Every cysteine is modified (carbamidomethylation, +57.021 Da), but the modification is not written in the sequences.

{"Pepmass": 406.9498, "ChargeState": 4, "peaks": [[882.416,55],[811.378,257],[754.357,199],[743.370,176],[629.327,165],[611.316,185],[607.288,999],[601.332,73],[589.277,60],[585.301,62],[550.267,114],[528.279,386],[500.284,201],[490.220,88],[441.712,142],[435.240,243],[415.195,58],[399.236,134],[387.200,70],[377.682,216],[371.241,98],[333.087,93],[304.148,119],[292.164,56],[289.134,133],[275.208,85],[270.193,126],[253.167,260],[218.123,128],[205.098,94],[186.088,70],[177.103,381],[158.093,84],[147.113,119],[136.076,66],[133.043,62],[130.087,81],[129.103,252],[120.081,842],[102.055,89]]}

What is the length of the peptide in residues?
Residue count: 14.

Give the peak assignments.
147.113 = y(1) +K, 275.208 = y(2) +K, 435.240 = y(3) +C, 218.123 = y(3) 2+, 550.267 = y(4) +D, 607.288 = y(5) +G, 304.148 = y(5) 2+, 754.357 = y(6) +F, 377.682 = y(6) 2+, 811.378 = y(7) +G, 882.416 = y(8) +A, 441.712 = y(8) 2+, 270.193 = b(2) +LR, 399.236 = b(3) +E, 528.279 = b(4) +E, 629.327 = b(5) +T, 743.370 = b(6) +N, 129.103 = y(1)-H2O, 130.087 = y(1)-NH3, 589.277 = y(5)-H2O, 490.220 = y(9)-NH3 2+, 253.167 = b(2)-NH3, 611.316 = b(5)-H2O, 371.241 = a(3), 500.284 = a(4), 601.332 = a(5), 158.093 = int NA-CO, 177.103 = int GF-CO, 186.088 = int NA, 205.098 = int GF, 289.134 = int CK, 333.087 = int GDC, 415.195 = int REE, 102.055 = imm E, 120.081 = imm F, 133.043 = imm C(cam)

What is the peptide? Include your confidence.
- LREETNAGFGDCKK [99%]

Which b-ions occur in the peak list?
b2, b3, b4, b5 and b6.

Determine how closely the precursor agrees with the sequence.
The calculated value is m/z 406.9492, and the resulting error is +1.6 ppm.